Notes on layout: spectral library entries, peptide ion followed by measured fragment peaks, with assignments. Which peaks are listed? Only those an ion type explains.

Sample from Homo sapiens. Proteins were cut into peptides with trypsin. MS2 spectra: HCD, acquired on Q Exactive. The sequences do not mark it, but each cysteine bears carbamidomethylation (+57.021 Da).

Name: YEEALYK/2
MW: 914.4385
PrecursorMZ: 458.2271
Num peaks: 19
84.045 15 immonium E-H2O
84.081 15 immonium K-NH3
86.097 31 immonium L/I
102.055 5 immonium E
129.102 16 y1-H2O
130.086 8 y1-NH3
136.076 100 immonium Y
147.112 13 y1
201.087 4 int. EA
265.118 25 a2
293.113 8 b2
310.177 16 y2
314.172 3 int. EAL
330.131 3 int. EEA
423.265 3 y3
494.297 5 y4
623.341 12 y5
734.373 3 y6-H2O
752.378 8 y6
P(correct): 99%

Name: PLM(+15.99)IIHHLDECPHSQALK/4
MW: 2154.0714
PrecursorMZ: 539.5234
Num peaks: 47
183.149 100 a2
207.124 9 int. PH-CO
211.144 35 b2
216.097 11 int. SQ
223.155 12 int. IH-CO
233.131 12 int. LM(+15.99)-CO
235.119 11 int. PH
251.150 25 int. IH
260.197 15 y2
261.127 29 int. LM(+15.99)
275.124 12 int. HH
287.134 19 int. SQA
333.188 17 y6-H2O^2+
358.179 39 b3
374.212 20 int. LM(+15.99)I
390.723 22 y7^2+
429.736 16 b7^2+
471.263 28 b4
478.898 44 y12^3+
523.526 15 p-CH4SO^4+
523.775 17 p-CH4SO^4+ isotope
524.024 19 p-CH4SO^4+ 2nd isotope
524.586 16 y13^3+
524.917 20 y13^3+ isotope
535.022 9 p-H2O^4+
535.261 23 y9^2+
546.324 50 y5
566.273 14 b14^3+
584.344 18 b5
592.770 14 y10^2+
593.277 17 y10^2+ isotope
599.964 15 y15^3+
608.957 23 b15^3+
609.289 29 b15^3+ isotope
632.632 21 b16^3+
648.983 25 y16^3+
649.316 56 y11^2+
657.407 14 b6-CH4SO
683.382 24 y6
686.682 17 y17^3+
717.844 53 y12^2+
721.415 24 b6
780.434 53 y7
786.374 27 y13^2+
940.461 12 y8
1184.540 12 y10
1297.633 10 y11
P(correct): 99%